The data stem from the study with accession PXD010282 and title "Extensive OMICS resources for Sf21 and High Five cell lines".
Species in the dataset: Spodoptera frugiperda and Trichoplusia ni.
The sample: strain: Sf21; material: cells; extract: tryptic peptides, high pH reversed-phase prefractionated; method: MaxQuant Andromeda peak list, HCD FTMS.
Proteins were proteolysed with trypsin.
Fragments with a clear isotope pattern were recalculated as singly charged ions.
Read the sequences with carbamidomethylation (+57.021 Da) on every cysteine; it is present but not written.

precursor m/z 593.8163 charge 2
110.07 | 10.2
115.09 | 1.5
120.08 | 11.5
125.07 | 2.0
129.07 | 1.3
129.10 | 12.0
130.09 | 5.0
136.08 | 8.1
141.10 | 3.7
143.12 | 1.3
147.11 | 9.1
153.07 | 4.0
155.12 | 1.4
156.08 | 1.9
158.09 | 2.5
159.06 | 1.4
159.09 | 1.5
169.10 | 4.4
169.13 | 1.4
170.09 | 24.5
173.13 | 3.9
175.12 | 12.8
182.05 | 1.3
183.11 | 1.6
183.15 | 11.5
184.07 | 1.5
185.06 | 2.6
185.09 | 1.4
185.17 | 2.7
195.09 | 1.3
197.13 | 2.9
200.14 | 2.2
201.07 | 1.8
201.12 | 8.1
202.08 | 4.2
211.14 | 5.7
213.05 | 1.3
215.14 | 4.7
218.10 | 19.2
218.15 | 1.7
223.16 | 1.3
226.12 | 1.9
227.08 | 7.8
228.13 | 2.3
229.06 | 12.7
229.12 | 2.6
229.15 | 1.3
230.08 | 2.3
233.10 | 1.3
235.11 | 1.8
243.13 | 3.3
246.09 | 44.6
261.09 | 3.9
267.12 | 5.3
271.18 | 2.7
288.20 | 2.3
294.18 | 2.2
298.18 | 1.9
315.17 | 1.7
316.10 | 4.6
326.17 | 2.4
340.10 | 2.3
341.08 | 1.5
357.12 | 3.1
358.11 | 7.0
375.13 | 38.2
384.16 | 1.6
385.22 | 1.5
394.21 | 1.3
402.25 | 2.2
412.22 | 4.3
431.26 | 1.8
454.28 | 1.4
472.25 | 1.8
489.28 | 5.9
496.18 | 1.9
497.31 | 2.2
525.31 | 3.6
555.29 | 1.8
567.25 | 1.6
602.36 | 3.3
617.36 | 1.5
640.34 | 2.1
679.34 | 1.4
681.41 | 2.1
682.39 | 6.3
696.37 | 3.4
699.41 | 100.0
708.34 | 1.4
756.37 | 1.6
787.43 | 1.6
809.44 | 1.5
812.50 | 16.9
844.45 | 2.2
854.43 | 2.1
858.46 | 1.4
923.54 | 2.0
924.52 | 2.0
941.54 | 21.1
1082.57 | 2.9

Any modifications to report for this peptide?
None to report.

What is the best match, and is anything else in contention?
* NMEIPISNIR (0.99)

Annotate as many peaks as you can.
699.41 y6, 246.09 b2, 375.13 b3, 941.54 y8, 218.10 a2, 812.50 y7, 175.12 y1, 229.06 b2-17, 183.15 int(IP-28), 201.12 int(IS), 358.11 b3-17, 682.39 y6-17, 489.28 y4, 211.14 int(IP), 215.14 int(EI-28), 412.22 int(PISN), 202.08 int(SN), 261.09 int(ME), 173.13 int(IS-28), 525.31 int(PISNI), 602.36 y5, 243.13 int(EI), 357.12 b3-18, 271.18 y2-17, 158.09 y1-17, 288.20 y2, 228.13 int(NI), 402.25 y3, 200.14 int(NI-28), 923.54 y8-18, 298.18 int(PIS), 472.25 y4-17, 315.17 int(ISN), 183.11 int(IS-18), 184.07 int(SN-18), 385.22 y3-17, 233.10 int(ME-28)

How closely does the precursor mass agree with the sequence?
The mass error is +0.4 ppm, as the calculated m/z is 593.8161.

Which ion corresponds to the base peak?
m/z 699.41 is labelled y6, which refers to the last 6 residues (PISNIR), charge 1+.

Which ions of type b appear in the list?
b2 and b3.

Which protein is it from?
SFRICE_007824 (LOC118262786, A0A2H1V329, Spodoptera frugiperda), residues 179 to 188.